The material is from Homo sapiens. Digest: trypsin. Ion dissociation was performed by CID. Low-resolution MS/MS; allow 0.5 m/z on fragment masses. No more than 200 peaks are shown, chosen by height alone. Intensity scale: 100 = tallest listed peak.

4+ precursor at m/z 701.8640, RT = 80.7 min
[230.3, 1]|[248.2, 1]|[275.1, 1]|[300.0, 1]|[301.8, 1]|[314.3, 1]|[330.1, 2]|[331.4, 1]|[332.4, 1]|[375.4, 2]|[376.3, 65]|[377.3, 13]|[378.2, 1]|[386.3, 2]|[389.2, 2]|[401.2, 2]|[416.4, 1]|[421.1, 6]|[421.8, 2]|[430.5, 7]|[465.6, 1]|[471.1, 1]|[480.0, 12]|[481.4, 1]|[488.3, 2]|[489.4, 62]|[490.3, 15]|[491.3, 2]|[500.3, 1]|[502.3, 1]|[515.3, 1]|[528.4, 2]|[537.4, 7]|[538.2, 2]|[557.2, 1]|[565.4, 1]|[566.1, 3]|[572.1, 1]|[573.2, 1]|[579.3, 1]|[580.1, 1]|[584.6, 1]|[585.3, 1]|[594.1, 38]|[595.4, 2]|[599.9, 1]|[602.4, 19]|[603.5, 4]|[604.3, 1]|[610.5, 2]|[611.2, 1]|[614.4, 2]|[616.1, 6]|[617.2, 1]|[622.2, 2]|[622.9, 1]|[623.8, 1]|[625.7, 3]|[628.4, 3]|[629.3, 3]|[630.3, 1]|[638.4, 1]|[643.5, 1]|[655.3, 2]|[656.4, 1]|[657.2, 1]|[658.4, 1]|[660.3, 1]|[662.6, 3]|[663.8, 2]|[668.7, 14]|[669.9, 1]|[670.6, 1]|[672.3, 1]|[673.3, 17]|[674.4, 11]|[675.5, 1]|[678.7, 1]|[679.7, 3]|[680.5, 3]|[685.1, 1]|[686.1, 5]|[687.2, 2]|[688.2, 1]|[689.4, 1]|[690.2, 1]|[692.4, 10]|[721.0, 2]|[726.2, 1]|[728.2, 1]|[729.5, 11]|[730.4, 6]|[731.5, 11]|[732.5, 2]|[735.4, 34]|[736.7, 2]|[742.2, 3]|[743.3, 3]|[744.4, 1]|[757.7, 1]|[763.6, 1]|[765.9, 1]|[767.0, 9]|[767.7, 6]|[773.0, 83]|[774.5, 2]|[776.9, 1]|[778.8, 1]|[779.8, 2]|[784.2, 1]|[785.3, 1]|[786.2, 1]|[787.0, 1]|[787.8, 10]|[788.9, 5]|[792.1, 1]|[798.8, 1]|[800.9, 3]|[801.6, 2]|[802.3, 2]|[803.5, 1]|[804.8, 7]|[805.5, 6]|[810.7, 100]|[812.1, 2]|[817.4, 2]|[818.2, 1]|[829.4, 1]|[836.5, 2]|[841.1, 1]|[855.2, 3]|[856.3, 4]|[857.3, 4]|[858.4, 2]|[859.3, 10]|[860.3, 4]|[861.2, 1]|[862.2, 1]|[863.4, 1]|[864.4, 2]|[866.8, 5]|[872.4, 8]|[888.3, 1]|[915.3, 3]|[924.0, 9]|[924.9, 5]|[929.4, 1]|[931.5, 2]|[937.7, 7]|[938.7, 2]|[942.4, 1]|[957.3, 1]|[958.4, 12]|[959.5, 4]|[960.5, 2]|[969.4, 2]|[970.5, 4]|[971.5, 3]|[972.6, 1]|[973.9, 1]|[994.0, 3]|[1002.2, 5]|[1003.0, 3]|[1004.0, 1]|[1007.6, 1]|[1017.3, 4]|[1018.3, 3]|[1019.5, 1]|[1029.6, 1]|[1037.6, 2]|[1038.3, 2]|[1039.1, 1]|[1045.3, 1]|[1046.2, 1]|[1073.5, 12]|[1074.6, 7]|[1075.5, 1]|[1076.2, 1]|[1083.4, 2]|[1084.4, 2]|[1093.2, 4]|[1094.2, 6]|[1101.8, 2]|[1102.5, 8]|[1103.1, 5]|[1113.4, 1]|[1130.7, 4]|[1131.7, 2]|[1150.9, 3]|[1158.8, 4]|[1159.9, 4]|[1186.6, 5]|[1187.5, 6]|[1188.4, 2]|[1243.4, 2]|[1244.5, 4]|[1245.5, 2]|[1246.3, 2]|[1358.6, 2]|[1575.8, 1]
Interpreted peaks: 376.3: y1; 489.4: y2; 602.4: y3; 731.5: y4; 924.0: y14(2+); 673.3: b5; 859.3: b6; 958.4: b7; 480.0: b7(2+); 1073.5: b8; 1186.6: b9; 594.1: b9(2+); 787.8: b12(2+); 1037.6: b17(2+); 1102.5: b18(2+); 377.3: y1+i; 490.3: y2+i; 603.5: y3+i; 732.5: y4+i; 860.3: b6+i; 959.5: b7+i; 1074.6: b8+i
Plausible peptides:
1) [TMT6plex]-GVEGTWVDIC[Carbamidomethyl]NNPAMEAEILK[TMT6plex] [confident, 99%]
Formula: C117[13C]8H200N28[15N]2O38S2
Calculated monoisotopic mass: 2803.4290 Da
Mass error: -0.8 ppm
Bonds covered: 10 of 20
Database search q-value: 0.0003
Source protein: Long-chain-fatty-acid--CoA ligase 4 (ACSL4, O60488)
Protein's organism: Homo sapiens
Order not shown by the fragments: G1-T5, C10-N12, P13-A17